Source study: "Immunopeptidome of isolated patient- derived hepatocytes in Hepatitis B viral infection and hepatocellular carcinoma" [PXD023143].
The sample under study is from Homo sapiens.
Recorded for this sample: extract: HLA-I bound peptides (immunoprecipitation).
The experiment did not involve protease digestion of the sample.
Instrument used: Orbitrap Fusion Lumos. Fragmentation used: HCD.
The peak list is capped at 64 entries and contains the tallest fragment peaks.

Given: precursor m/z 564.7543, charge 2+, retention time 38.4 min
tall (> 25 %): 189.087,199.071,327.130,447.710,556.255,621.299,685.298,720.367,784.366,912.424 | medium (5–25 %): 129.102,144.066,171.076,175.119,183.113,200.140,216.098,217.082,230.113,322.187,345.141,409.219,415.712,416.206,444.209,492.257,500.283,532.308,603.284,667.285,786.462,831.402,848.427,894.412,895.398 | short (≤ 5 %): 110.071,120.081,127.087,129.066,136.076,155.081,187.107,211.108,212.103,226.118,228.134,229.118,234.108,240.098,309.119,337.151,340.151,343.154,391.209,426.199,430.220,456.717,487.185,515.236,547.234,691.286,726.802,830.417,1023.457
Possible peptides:
- DTQVEM[+15.9949]SFR [99%]
Theoretical neutral mass: 1127.4917 Da | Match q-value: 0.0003 | From protein: Sorbin and SH3 domain-containing protein 1 (SORBS1, Q9BX66) | Position in protein: 881-889 | Precursor neutral mass: 1127.494 Da
Fragment matches:
Imm-F: 120.081
y_1: 175.119
a_2: 189.087
b_2-H2O: 199.071
QV-CO internal: 200.140
VE-H2O internal: 211.108
TQ-H2O internal: 212.103
b_2: 217.082
QV internal: 228.134
VE internal: 229.118
TQ internal: 230.113
y_2: 322.187
b_3-H2O: 327.130
y_5(2+): 343.154
b_3: 345.141
y_3-H2O: 391.209
y_3: 409.219
b_4-H2O: 426.199
b_4: 444.209
y_7-H2O(2+): 447.710
y_7(2+): 456.717
y_4-CH4SO: 492.257
y_4: 556.255
y_5-CH4SO: 621.299
y_5-H2O: 667.285
y_5: 685.298
y_6-CH4SO: 720.367
y_6: 784.366
y_7-CH4SO: 848.427
y_7-H2O: 894.412
y_7-NH3: 895.398
y_7: 912.424